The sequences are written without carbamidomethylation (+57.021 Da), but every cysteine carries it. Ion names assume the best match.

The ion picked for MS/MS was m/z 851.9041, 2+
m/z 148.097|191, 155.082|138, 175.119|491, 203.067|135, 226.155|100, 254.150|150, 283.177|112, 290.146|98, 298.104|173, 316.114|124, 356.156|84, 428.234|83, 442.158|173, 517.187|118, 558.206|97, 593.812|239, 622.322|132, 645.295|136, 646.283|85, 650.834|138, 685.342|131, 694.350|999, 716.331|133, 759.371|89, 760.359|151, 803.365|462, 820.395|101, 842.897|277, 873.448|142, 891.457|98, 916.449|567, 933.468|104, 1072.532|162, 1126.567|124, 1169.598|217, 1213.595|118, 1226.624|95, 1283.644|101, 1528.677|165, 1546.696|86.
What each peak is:
175.119 y(1)
290.146 y(2)
820.395 y(7)
933.468 y(8)
593.812 y(11) 2+
622.322 y(12) 2+
650.834 y(13) 2+
694.350 y(14) 2+
316.114 b(3)
517.187 b(6)
1528.677 b(16)
428.234 y(3)-H2O
645.295 y(5)-NH3
716.331 y(6)-NH3
803.365 y(7)-NH3
916.449 y(8)-NH3
1072.532 y(10)-NH3
1169.598 y(11)-NH3
1283.644 y(13)-NH3
685.342 y(14)-H2O 2+
298.104 b(3)-H2O
442.158 b(5)-H2O
842.897 prec-H2O 2+
155.082 internal GP
203.067 internal SD
254.150 internal PGV
Proposed sequence: (ac)-ASDSGGPGVLSASERDR
Estimated probability: 99%
Chemical formula: C67H111N23O29
Calculated mass: 1701.7918 Da
Precursor error: +1.1 ppm
Backbone bonds with an ion: 8 of 16
Protein: Egl nine homolog 1 (Egln1, Q91YE3)
Residues: 2-18
Taxon: Mus musculus
Measured neutral mass: 1701.794 Da
Order taken from the database: A1-D3, P7-V9, S11-R15

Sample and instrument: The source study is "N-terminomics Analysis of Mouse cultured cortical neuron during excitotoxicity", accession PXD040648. Source organism: Mus musculus. Recorded for this sample: strain: C57BL/6; material: primary cortical neurons (embryonic, 7 days in vitro); medium: neurobasal medium with B27; extract: N-terminal peptide enrichment (TAILS); fraction: fraction 1. Digestion of the proteins employed trypsin. Spectra from LTQ Orbitrap, fragmentation method HCD.